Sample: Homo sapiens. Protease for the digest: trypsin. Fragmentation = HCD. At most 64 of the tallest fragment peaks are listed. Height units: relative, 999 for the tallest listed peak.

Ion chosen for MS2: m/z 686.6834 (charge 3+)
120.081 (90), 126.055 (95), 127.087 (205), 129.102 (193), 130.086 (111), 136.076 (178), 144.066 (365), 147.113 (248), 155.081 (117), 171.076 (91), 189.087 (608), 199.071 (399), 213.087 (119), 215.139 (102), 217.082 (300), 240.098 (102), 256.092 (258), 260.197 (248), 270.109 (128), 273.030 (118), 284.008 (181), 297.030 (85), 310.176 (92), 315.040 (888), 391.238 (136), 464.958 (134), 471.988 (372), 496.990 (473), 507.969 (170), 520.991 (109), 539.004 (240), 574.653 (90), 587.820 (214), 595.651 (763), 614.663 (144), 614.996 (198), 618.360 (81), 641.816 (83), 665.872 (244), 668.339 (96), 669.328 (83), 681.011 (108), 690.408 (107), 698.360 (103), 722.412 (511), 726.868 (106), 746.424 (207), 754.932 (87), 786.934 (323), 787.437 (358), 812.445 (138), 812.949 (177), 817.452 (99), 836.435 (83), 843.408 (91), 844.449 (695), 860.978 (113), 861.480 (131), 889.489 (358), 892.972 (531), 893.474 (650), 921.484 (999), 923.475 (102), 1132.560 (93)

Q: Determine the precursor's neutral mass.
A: The neutral mass is 2057.028 Da, from (m/z − 1.00728) × 3.

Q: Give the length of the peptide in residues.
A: Its length is 18 residues.

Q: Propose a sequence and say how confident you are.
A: DTGPDELRPM(+15.99)LAQNLMLK - confident, 99%

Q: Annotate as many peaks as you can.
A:
127.087,int GP-28
129.102,y(1)-18
130.086,y(1)-17
147.113,y(1)
155.081,int GP
189.087,a(2)
199.071,b(2)-18
213.087,int PD
217.082,b(2)
256.092,b(3)-18
260.197,y(2)
270.109,int GPD
391.238,y(3)
587.820,y(10)^2
595.651,y(15)^3
614.663,y(16)^3
614.996,y(16)^3 M+1
618.360,y(5)
665.872,y(11)^2
681.011,precursor-17^3
690.408,y(12)-64^2
722.412,y(12)^2
746.424,y(6)
754.932,y(13)-64^2
786.934,y(13)^2
787.437,y(13)^2 M+1
812.445,y(14)-64^2
812.949,y(14)-64^2 M+1
817.452,y(7)
844.449,y(14)^2
860.978,y(15)-64^2
861.480,y(15)-64^2 M+1
889.489,y(16)-64^2
892.972,y(15)^2
893.474,y(15)^2 M+1
921.484,y(16)^2